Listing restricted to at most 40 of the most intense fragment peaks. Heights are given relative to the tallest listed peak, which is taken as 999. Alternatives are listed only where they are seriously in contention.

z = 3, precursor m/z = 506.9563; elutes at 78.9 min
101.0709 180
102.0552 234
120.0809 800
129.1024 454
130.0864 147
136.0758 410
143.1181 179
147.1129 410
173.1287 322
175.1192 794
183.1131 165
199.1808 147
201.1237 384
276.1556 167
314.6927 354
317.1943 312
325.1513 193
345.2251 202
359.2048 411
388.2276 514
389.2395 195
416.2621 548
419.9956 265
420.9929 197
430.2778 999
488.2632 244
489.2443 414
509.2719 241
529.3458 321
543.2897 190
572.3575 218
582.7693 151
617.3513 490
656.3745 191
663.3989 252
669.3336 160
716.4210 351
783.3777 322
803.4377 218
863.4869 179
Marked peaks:
ion	m/z
y1+ +K	147.1129
y2+ +E	276.1556
y3+ +I	389.2395
y5+ +DI	617.3513
y6+ +V	716.4210
y7+ +F	863.4869
b4+	543.2897
b5+ +I	656.3745
b6+ +F	803.4377
b8++ +VD	509.2719
y1-H2O+	129.1024
y1-NH3+	130.0864
imm(E)	102.0552
imm(F)	120.0809
Shortlist:
* KREEIFVDIIEK, probability 99%
Modifications: none
Calculated monoisotopic mass: 1517.8453 Da
Explained intensity: 33%
Bond coverage: 8 of 11
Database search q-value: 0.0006

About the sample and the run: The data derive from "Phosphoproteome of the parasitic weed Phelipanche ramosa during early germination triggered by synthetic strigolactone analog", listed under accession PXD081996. Conditions of this sample: organism: Phelipanche ramosa; material: seeds. Peptides were produced with trypsin as the protease. The mass spectrometer used was Orbitrap Exploris 240, with HCD as the fragmentation method.